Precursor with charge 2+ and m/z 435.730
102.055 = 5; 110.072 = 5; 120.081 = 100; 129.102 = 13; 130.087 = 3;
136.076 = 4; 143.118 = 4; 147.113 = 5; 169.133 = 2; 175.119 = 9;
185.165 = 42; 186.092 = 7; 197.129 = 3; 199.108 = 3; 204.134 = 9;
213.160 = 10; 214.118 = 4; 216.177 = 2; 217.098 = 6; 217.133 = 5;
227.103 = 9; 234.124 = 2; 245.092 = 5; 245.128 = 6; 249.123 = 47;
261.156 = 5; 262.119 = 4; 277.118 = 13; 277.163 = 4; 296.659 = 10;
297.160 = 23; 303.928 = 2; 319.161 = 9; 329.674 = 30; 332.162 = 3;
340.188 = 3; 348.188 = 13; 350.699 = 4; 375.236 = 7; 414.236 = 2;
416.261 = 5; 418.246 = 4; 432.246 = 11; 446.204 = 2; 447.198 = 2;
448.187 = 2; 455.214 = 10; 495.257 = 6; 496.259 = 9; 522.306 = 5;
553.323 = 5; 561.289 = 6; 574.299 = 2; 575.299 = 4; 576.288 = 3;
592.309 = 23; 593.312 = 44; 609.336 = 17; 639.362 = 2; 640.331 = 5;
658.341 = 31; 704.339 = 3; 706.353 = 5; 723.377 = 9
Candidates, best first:
  FNSFTVR	confident
Modified residues: none
Molecular formula: C40H59N11O11
Theoretical neutral mass: 869.4396 Da
Matched intensity: 30%
Backbone bonds with an ion: 5 of 6
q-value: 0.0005
Taxon: Mus musculus
Order taken from the database: T5-V6
Peak assignments: 175.119 y(1); 375.236 y(3); 522.306 y(4); 609.336 y(5); 723.377 y(6); 262.119 b(2); 592.309 y(5)-17; 296.659 y(5)-17^2; 706.353 y(6)-17; 245.092 b(2)-17; 234.124 a(2); 120.081 imm(F)

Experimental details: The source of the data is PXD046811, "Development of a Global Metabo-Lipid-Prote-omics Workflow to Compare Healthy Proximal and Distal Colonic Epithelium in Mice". Source organism: Mus musculus. Sample conditions: genotype: wild type; health: healthy. Protein cleavage by trypsin. For these measurements the instrument was Q Exactive HF-X and fragmentation was done by HCD.